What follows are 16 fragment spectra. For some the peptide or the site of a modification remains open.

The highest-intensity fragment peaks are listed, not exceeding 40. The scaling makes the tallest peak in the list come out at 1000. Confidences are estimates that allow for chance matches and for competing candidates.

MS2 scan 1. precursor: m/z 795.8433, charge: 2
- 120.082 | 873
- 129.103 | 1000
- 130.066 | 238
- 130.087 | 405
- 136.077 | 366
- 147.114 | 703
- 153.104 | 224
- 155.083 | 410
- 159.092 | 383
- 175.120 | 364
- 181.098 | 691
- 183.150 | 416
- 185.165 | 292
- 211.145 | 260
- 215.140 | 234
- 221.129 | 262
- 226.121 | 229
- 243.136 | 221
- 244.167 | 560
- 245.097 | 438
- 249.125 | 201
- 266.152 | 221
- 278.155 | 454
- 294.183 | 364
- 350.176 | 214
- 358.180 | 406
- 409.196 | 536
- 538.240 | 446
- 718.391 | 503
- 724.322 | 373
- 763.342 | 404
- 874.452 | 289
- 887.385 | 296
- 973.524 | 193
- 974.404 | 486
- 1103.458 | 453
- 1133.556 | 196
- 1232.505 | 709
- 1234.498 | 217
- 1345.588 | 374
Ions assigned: y1+ +K at 147.114; y2+ +M at 278.155; y3+ +M at 409.196; y4+ +E at 538.240; y5+ +W at 724.322; y6+ +Y at 887.385; y8+ +ES at 1103.458; y9+ +E at 1232.505; y10+ +L at 1345.588; b2+ +M[Oxidation]P at 245.097; b3+ +L at 358.180; y1-H2O+ at 129.103; y1-NH3+ at 130.087; b2-CH4SO+ at 181.098; b3-CH4SO+ at 294.183; precursor-CH4SO++ at 763.342; PL-CO internal at 183.150; PL internal at 211.145; LE-CO internal at 215.140; LE internal at 243.136; Y immonium at 136.077; W immonium at 159.092
Sequences that fit:
- M[Oxidation]PLEESYWEMMK isolated at M+1	0.98
Backbone bonds with an ion: 9 of 11

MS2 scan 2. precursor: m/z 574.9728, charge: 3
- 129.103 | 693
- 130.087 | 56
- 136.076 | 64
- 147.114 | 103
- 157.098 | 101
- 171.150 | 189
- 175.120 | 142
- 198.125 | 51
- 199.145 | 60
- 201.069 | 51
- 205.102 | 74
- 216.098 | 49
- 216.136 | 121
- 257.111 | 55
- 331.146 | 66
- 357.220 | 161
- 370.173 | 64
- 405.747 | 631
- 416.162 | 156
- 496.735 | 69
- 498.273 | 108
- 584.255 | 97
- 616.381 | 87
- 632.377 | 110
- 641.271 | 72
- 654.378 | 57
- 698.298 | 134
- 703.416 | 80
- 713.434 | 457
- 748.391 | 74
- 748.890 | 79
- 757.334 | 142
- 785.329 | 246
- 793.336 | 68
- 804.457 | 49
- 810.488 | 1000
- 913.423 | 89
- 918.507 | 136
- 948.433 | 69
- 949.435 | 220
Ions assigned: y1+ +R at 175.120; y5+ at 616.381; y6+ +P at 713.434; y6++ at 357.220; y7+ +P at 810.488; y7++ at 405.747; y13++ at 654.378; b4+ at 416.162; b6+ +PA at 584.255; b7+ +G at 641.271; b8+ +G at 698.298; b9+ +S at 785.329; b10+ +K at 913.423; b2-H2O+ at 201.069; b11-H2O++ at 496.735; a9+ at 757.334; SK-H2O internal at 198.125; SK internal at 216.136; PAGGS internal at 370.173; PAGGSK internal at 498.273
Sequences that fit:
- M[Oxidation]AS[Dehydrated]QPAGGSKPPTVQIR	0.70

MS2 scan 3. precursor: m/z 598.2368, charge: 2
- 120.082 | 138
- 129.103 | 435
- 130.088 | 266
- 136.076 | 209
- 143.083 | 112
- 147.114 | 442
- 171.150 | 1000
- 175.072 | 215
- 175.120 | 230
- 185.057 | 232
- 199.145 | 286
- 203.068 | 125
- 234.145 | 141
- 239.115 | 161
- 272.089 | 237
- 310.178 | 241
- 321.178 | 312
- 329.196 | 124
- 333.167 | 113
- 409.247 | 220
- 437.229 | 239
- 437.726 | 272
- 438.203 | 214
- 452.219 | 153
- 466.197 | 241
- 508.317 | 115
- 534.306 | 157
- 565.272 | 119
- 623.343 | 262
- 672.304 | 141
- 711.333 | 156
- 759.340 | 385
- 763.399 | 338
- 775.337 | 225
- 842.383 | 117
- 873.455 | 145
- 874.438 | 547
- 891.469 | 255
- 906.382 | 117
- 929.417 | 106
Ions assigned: y1+ +K at 147.114; y2+ +S at 234.145; y3+ +S at 321.178; y4+ +M at 452.219; y6+ +GY at 672.304; y7+ +S at 759.340; y8+ +M[Oxidation] at 906.382; b2+ +DS at 203.068; y1-H2O+ at 129.103; y1-NH3+ at 130.088; b2-H2O+ at 185.057; b3-H2O+ at 272.089; a2+ at 175.072; Y immonium at 136.076
Sequences that fit:
- DSSM[Oxidation]SGYMSSK	0.99
Backbone bonds with an ion: 8 of 10

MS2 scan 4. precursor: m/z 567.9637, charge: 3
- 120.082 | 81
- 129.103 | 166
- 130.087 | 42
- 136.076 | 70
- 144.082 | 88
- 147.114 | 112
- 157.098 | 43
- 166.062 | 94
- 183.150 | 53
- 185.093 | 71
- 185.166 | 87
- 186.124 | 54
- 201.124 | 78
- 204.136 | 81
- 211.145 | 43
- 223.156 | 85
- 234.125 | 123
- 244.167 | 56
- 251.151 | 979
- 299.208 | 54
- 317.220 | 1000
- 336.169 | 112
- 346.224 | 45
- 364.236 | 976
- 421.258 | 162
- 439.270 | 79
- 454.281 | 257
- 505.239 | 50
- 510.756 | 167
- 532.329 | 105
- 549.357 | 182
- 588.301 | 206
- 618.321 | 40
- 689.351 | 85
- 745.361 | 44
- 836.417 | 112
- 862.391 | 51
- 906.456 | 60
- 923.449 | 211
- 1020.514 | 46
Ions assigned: y5+ at 505.239; y6+ +I at 618.321; y8+ +ED at 862.391; y14++ at 745.361; a2+ at 185.166
Sequences that fit:
- VLEEAGLKEDIGSAS[Formyl]R	0.20
- VLEEAGLKEDIGS[Formyl]ASR	0.20
Positional isomers that this scan does not fully resolve.

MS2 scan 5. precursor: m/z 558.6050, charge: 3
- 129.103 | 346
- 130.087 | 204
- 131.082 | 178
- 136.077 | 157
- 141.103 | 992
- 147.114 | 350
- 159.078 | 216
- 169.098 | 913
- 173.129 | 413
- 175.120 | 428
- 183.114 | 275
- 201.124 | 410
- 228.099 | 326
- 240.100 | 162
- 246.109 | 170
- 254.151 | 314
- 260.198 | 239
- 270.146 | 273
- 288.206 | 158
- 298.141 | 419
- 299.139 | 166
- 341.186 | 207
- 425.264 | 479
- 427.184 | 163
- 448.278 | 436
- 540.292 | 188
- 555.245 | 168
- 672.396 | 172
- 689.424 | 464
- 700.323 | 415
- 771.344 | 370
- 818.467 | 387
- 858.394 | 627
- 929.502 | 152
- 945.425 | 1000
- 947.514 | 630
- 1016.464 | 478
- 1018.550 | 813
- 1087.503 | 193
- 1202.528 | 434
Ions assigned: y1+ +R at 175.120; y2+ +I at 288.206; y3+ +H at 425.264; y4+ +D at 540.292; y5+ +C[Carbamidomethyl] at 700.323; y7+ +SA at 858.394; y8+ +S at 945.425; y9+ +A at 1016.464; y10+ +A at 1087.503; y11+ +S[Formyl] at 1202.528; b2+ +LS at 201.124; b2-H2O+ at 183.114; b3-H2O+ at 270.146; b4-H2O+ at 341.186; a2+ at 173.129; SA-CO internal at 131.082; SA internal at 159.078; SSA-H2O internal at 228.099; SSA internal at 246.109
Sequences that fit:
- LSSALS[Formyl]AASSAC[Carbamidomethyl]DHIR	0.90
Backbone bonds with an ion: 11 of 15

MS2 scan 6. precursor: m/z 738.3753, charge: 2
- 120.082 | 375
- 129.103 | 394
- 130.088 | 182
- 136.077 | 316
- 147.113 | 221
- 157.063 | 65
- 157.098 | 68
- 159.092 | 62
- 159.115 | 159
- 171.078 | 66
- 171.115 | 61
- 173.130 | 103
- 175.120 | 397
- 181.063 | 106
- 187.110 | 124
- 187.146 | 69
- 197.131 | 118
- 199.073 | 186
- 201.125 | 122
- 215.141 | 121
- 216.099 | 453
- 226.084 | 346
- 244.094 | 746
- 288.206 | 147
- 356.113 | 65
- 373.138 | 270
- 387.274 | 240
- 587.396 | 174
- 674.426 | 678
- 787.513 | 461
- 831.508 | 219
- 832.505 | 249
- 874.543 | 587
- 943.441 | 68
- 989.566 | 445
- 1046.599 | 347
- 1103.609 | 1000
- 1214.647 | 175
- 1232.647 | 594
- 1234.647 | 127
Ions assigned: y1+ +R at 175.120; y2+ +L at 288.206; y3+ +V at 387.274; y5+ +TV at 587.396; y6+ +S at 674.426; y7+ +I at 787.513; y8+ +S at 874.543; y9+ +N[Deamidated] at 989.566; y10+ +G at 1046.599; y11+ +G at 1103.609; y12+ +E at 1232.647; b2+ +NE at 244.094; b3+ +E at 373.138; y12-H2O+ at 1214.647; b2-H2O+ at 226.084; b3-NH3+ at 356.113; a2+ at 216.099; SI-CO internal at 173.130; SI internal at 201.125
Sequences that fit:
- NEEGGN[Deamidated]SISTVVLR	0.99
Backbone bonds with an ion: 11 of 13

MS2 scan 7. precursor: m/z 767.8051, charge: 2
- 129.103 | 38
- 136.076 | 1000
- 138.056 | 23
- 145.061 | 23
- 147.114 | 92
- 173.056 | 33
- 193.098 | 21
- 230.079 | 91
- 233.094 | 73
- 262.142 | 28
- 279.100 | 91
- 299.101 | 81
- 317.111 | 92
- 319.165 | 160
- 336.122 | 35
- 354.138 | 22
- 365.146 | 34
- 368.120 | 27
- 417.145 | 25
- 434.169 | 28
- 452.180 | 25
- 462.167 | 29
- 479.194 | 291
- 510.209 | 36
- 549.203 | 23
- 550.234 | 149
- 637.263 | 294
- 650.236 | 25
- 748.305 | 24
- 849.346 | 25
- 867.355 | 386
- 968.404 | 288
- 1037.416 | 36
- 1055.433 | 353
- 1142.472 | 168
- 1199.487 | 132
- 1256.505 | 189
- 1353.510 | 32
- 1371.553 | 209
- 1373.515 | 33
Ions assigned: y1+ +K at 147.114; y2+ +D at 262.142; y3+ +G at 319.165; y4+ +C[Carbamidomethyl] at 479.194; y5+ +A at 550.234; y6+ +S at 637.263; y8+ +TE at 867.355; y9+ +T at 968.404; y10+ +S at 1055.433; y11+ +S at 1142.472; y12+ +G at 1199.487; y13+ +G at 1256.505; y14+ +N[Deamidated] at 1371.553; b2+ +YN[Deamidated] at 279.100; b3+ +G at 336.122; y1-H2O+ at 129.103; y7-H2O+ at 748.305; y8-H2O+ at 849.346; y10-H2O+ at 1037.416; y14-H2O+ at 1353.510; b5-H2O+ at 462.167; b6-H2O+ at 549.203; b7-H2O+ at 650.236; GS internal at 145.061; N[Deamidated]G internal at 173.056; N[Deamidated]GG internal at 230.079; N[Deamidated]GGS internal at 317.111; Y immonium at 136.076
Sequences that fit:
- YN[Deamidated]GGSSTTESAC[Carbamidomethyl]GDK	0.99
Backbone bonds with an ion: 13 of 14

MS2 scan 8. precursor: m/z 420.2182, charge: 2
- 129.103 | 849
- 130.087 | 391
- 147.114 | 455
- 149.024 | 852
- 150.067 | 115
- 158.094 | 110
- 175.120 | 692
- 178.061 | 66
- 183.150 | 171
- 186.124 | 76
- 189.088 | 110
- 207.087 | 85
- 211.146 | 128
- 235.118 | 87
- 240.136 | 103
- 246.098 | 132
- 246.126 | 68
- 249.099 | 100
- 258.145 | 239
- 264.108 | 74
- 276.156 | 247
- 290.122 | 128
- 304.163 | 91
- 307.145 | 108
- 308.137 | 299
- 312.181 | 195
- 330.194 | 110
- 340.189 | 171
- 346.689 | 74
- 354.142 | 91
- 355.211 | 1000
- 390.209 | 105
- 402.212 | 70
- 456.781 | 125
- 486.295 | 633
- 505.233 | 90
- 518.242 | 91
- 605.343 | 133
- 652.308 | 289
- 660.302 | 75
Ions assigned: y1+ +K at 147.114; y2+ +E at 276.156; y4+ +PI at 486.295; y5++ +H at 312.181; b3+ +[Formyl]-TSH at 354.142; y1-H2O+ at 129.103; y1-NH3+ at 130.087; y2-H2O+ at 258.145; y5-H2O+ at 605.343; y6-H2O++ at 346.689; a2+ at 189.088; PIE internal at 340.189
Sequences that fit:
- [Formyl]-TSHPIEK	0.55
- TS[Formyl]HPIEK	0.25
- T[Formyl]SHPIEK	0.10
Positional isomers that this scan does not fully resolve.

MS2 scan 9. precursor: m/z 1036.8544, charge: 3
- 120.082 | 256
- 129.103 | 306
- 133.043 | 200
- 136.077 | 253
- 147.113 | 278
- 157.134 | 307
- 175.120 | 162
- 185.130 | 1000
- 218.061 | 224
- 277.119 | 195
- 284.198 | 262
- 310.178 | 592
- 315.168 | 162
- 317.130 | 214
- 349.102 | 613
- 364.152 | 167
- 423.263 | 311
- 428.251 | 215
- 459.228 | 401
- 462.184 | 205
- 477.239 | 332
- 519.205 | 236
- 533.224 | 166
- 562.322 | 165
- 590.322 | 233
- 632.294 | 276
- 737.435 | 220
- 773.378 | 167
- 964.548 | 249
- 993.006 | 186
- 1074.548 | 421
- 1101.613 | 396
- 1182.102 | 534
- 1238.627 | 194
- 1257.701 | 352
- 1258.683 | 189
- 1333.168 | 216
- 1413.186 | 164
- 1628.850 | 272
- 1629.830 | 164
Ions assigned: y1+ +K at 147.113; y2+ +Y at 310.178; y3+ +I at 423.263; y8+ at 964.548; y9+ +H at 1101.613; y11+ +GV at 1257.701; y14+ +NQE at 1628.850; y17++ +NLE at 993.006; y18++ +Y at 1074.548; y20++ +SQ at 1182.102; y21++ +I at 1238.627; b2+ +IA at 185.130; b3+ +V at 284.198; b6+ +C[Carbamidomethyl]GM at 632.294; y1-H2O+ at 129.103; a2+ at 157.134; C[Carbamidomethyl]G internal at 218.061; NLS internal at 315.168; VC[Carbamidomethyl]G internal at 317.130; C[Carbamidomethyl]GM internal at 349.102; LSNI internal at 428.251; C[Carbamidomethyl]GMI internal at 462.184; C(cam) immonium at 133.043; Y immonium at 136.077
Sequences that fit:
- IAVC[Carbamidomethyl]GMISQYNLENQEGVHNLSNIIYK isolated at M+1	0.99
Backbone bonds with an ion: 13 of 26

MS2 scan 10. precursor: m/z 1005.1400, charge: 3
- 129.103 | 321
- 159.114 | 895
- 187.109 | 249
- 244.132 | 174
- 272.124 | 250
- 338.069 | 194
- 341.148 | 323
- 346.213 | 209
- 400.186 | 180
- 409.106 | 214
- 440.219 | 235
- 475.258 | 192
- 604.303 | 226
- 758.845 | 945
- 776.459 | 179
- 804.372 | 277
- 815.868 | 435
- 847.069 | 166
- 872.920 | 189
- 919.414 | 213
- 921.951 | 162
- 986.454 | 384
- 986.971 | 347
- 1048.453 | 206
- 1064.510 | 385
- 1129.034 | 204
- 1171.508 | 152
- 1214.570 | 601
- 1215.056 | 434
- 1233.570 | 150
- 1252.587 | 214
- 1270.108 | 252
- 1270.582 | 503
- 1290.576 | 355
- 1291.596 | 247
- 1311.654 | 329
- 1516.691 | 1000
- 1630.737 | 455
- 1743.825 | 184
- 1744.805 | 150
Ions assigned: y3+ +AQK at 346.213; y4+ +E at 475.258; y5+ +E at 604.303; y7+ +AE at 804.372; y8+ +D at 919.414; y9+ +E at 1048.453; y11+ +GK at 1233.570; y12+ +G at 1290.576; y14+ +PE at 1516.691; y14++ at 758.845; y15+ +N at 1630.737; y15++ at 815.868; y16+ +I at 1743.825; y17++ +V at 921.951; y18++ +E at 986.454; y20++ +GV at 1064.510; y21++ +E at 1129.034; y23++ +GN at 1214.570; b2+ +SV at 187.109; b12+ at 1171.508; b13+ +V at 1270.582; b25++ at 1270.108; y1-H2O+ at 129.103; b4-H2O+ at 341.148; b5-H2O+ at 440.219; b13-H2O+ at 1252.587; a2+ at 159.114; VN[Deamidated]G internal at 272.124; N[Deamidated]GVQ internal at 400.186
Sequences that fit:
- SVN[Deamidated]GVQGNEGVEVINPEGGKEDAEEEAQK	0.90
Backbone bonds with an ion: 17 of 28

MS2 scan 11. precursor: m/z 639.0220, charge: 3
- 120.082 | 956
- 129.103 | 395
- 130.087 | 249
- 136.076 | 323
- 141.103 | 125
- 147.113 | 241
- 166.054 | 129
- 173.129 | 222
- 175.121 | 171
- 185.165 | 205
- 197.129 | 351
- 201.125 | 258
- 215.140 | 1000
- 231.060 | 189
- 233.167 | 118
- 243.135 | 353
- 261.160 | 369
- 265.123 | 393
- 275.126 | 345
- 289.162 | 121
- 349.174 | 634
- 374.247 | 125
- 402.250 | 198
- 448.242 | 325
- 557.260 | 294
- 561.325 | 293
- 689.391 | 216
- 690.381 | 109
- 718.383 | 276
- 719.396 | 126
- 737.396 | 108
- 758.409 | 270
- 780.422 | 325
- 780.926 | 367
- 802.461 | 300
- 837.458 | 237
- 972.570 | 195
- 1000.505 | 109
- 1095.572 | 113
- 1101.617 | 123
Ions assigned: y1+ +K at 147.113; y3+ +SD at 349.174; y4+ +V at 448.242; y5+ +L at 561.325; y6+ +Q at 689.391; y7+ +L at 802.461; y9+ +GL at 972.570; y10+ +E at 1101.617; y14++ at 780.422; b2+ +EL at 243.135; b9+ at 1000.505; y1-H2O+ at 129.103; y1-NH3+ at 130.087; b10-H2O+ at 1095.572; a2+ at 215.140; y14++ isotope at 780.926
Sequences that fit:
- ELLSGEK[Carbamidomethyl]EGLLQLVSDK	0.65
- ELLSGE[Carbamidomethyl]KEGLLQLVSDK	0.10
Positional isomers that this scan does not fully resolve.

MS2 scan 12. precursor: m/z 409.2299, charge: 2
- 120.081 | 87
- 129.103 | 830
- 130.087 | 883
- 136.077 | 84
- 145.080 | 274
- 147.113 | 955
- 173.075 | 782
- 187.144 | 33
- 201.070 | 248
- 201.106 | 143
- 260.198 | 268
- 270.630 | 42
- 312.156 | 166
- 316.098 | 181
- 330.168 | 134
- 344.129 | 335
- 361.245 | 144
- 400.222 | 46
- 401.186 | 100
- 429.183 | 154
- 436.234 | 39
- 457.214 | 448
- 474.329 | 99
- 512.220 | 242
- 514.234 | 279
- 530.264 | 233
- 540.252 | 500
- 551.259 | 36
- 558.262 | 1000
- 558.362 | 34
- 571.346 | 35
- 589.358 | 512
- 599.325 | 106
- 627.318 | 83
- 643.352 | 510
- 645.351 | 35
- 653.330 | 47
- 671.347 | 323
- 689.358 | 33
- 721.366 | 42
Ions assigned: -
Sequences that fit: unknown

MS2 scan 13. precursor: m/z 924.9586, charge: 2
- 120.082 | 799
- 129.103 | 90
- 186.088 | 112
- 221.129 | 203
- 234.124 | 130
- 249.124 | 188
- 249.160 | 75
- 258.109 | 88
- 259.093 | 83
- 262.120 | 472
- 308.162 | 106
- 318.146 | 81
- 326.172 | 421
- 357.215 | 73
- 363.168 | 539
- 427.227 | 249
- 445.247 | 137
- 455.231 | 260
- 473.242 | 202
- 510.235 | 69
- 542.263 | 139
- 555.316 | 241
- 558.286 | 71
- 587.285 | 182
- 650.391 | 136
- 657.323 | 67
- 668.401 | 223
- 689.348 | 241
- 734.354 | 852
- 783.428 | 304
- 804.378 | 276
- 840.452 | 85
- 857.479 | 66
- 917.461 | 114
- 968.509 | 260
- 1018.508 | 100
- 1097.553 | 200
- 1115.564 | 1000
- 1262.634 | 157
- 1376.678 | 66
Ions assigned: y6+ at 689.348; y7+ +D at 804.378; y8+ +I at 917.461; y9+ +T at 1018.508; y10+ +P at 1115.564; y10++ at 558.286; y11+ +F at 1262.634; y12+ +N at 1376.678; b3+ +E[Dehydrated]IT at 326.172; b4+ +F at 473.242; b5+ +N at 587.285; b6+ +F at 734.354; y2-H2O+ at 258.109; y2-NH3+ at 259.093; y10-H2O+ at 1097.553; b3-H2O+ at 308.162; b4-H2O+ at 455.231; a4+ at 445.247; GQ internal at 186.088; TF-CO internal at 221.129; FN-CO internal at 234.124; TF internal at 249.124; FN internal at 262.120; IDK internal at 357.215; TFN internal at 363.168; TFNF internal at 510.235; PTIDK internal at 555.316; PTIDKL internal at 668.401; F immonium at 120.082
Sequences that fit:
- E[Dehydrated]ITFNFPTIDKLDGQE	0.45
- EIT[Dehydrated]FNFPTIDKLDGQE	0.40
Positional isomers that this scan does not fully resolve.

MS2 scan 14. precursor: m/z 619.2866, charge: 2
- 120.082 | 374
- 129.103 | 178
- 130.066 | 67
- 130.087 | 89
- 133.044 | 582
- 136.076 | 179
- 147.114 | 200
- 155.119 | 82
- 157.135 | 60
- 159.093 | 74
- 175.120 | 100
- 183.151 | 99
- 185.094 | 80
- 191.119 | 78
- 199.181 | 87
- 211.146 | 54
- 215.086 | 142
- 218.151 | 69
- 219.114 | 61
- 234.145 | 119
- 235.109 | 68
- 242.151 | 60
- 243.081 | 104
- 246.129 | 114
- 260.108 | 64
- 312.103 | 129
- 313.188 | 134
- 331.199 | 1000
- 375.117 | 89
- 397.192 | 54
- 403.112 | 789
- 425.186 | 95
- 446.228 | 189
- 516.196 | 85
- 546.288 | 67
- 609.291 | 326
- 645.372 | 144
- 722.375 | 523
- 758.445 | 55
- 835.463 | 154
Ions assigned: y1+ +K at 147.114; y2+ +S at 234.145; y3+ +P at 331.199; y4+ +D at 446.228; y5+ +Y at 609.291; y6+ +I at 722.375; y7+ +I at 835.463; b2+ +C[Pyro-carbamidomethyl]V at 243.081; b3+ +C[Carbamidomethyl] at 403.112; b4+ +I at 516.196; y1-H2O+ at 129.103; y1-NH3+ at 130.087; y3-H2O+ at 313.188; a2+ at 215.086; a3+ at 375.117; PS internal at 185.094; VC[Carbamidomethyl] internal at 260.108; C(cam) immonium at 133.044; Y immonium at 136.076
Sequences that fit:
- C[Pyro-carbamidomethyl]VC[Carbamidomethyl]IIYDPSK	0.75

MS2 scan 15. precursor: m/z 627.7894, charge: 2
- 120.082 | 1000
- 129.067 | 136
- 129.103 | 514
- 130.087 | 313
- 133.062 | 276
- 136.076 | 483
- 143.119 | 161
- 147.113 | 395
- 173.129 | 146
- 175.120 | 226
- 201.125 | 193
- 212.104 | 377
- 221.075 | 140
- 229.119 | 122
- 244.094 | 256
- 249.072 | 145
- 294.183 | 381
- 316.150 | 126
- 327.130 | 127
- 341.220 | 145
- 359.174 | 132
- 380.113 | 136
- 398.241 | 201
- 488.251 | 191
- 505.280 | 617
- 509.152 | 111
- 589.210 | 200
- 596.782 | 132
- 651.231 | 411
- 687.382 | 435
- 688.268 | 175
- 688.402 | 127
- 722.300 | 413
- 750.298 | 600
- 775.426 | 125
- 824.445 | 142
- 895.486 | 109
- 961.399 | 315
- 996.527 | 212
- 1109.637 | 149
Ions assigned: y1+ +K at 147.113; y2+ +F at 294.183; y4+ +PN at 505.280; b5+ at 651.231; b6+ +V at 750.298; b8+ +PN at 961.399; y1-H2O+ at 129.103; y1-NH3+ at 130.087; y4-NH3+ at 488.251; a6+ at 722.300; PNF internal at 359.174; F immonium at 120.082
Sequences that fit:
- M[Oxidation]FME[Dehydrated]NVPNFK	0.20
- MFM[Oxidation]E[Dehydrated]NVPNFK	0.20
Positional isomers that this scan does not fully resolve.

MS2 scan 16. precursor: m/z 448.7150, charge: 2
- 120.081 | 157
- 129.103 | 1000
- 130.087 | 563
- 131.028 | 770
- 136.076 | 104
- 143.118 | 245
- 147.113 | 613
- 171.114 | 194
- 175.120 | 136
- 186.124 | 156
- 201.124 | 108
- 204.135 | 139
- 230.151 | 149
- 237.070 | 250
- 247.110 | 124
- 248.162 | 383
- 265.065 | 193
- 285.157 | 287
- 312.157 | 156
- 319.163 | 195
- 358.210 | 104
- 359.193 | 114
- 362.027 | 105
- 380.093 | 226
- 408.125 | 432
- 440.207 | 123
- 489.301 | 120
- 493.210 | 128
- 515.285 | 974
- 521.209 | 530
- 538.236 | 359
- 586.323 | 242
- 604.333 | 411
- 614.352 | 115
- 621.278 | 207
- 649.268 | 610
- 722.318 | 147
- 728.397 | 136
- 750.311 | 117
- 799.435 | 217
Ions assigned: y1+ +K at 147.113; y2+ +T at 248.162; y4+ +IQ at 489.301; y5+ +D[Dehydrated] at 586.323; b3+ +M[Oxidation]YD[Dehydrated] at 408.125; b4+ +I at 521.209; b5+ +Q at 649.268; b6+ +T at 750.311; y1-H2O+ at 129.103; y1-NH3+ at 130.087; y2-H2O+ at 230.151; y3-H2O+ at 358.210; y3-NH3+ at 359.193; b2-CH4SO+ at 247.110; a4+ at 493.210; a6+ at 722.318; precursor-NH3++ at 440.207; Y immonium at 136.076
Sequences that fit:
- M[Oxidation]YD[Dehydrated]IQTK	0.80

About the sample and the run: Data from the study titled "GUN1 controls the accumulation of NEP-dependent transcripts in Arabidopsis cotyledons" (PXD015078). Sampled organism(s): Arabidopsis thaliana. For digestion, trypsin was used. Instrument for these spectra: Q Exactive.